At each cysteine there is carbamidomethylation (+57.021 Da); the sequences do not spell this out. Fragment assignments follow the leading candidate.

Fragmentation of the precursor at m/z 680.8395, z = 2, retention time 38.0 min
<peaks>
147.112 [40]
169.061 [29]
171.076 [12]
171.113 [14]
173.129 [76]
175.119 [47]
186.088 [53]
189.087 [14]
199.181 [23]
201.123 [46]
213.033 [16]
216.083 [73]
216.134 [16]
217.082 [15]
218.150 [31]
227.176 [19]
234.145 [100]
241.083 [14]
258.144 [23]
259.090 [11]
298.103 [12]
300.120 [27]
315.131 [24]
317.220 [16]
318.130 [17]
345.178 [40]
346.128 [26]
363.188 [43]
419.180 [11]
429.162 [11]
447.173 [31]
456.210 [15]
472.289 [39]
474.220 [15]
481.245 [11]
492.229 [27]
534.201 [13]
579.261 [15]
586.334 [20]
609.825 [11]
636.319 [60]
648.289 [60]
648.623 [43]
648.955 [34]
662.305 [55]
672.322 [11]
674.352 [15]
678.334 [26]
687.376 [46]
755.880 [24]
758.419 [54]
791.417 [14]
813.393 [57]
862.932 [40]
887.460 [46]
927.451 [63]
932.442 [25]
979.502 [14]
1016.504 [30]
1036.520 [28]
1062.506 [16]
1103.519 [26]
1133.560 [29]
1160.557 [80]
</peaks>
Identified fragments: y1 (175.119); y4 (472.289); y5 (586.334); y6 (687.376); y7 (758.419); y8 (887.460); y9 (1016.504); y11 (1160.557); b2 (201.123); b3 (258.144); b4 (345.178); b5 (474.220); b5-18 (456.210); a2 (173.129); precursor-17(2+) (672.322); internal-SEE (346.128)
Interpretation: SLGSEEATNPISR
Match probability: 99%
Alternatives: none in contention
Modified residues: none; Elemental formula: C55H93N17O23; Theoretical neutral mass: 1359.6630 Da; Explained intensity: 31%; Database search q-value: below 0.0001; Protein: Nuclear FMR1 interacting protein 2 (NUFIP2, A0AAA9TDA2); Organism: Bos taurus

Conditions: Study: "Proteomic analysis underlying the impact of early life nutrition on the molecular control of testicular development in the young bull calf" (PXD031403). The specimen is from Bos taurus. Sample details: material: testes parenchyma. The proteins had been digested by trypsin. Instrument: Q Exactive; fragmentation: HCD.